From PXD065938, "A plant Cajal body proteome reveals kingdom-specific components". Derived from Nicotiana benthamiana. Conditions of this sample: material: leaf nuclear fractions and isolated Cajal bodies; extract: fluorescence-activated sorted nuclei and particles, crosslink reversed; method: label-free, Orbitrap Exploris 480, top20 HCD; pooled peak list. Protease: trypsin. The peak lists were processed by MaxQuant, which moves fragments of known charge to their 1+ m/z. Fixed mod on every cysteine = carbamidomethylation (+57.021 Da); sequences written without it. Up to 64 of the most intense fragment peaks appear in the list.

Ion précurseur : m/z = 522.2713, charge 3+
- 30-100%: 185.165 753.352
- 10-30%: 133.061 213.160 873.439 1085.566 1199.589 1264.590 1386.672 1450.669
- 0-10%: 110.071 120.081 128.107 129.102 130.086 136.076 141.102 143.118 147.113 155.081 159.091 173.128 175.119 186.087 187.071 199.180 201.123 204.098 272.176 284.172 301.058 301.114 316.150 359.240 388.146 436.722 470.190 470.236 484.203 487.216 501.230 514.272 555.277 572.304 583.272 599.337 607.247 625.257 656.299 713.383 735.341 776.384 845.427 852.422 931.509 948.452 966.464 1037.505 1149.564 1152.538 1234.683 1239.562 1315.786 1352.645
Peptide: VILSDANVPGEGEHK - very high, 99%
Chemical formula: C67H109N19O24
Calculated mass: 1563.7893 Da
Error: +1.8 ppm
Explained intensity: 53%
Cleavages seen: 11 of 14
Annotated peaks:
- y1 +K, 147.113
- y2 +H, 284.172
- y4 +GE, 470.236
- y6 +GE, 656.299
- y7 +P, 753.352
- y8 +V, 852.422
- y9 +N, 966.464
- y10 +A, 1037.505
- y11 +D, 1152.538
- y12 +S, 1239.562
- y13 +L, 1352.645
- b2 +VI, 213.160
- b6, 599.337
- b7 +N, 713.383
- y1-H2O, 129.102
- y1-NH3, 130.086
- y7-H2O, 735.341
- y9-H2O, 948.452
- a2, 185.165
- internal-PG, 155.081
- internal-LS-CO, 173.128
- internal-AN, 186.087
- internal-DA, 187.071
- internal-LS, 201.123
- internal-DAN, 301.114
- internal-LSD, 316.150
- internal-SDAN, 388.146
- internal-PGEGE, 470.190
- internal-PGEGEH, 607.247
- imm. H, 110.071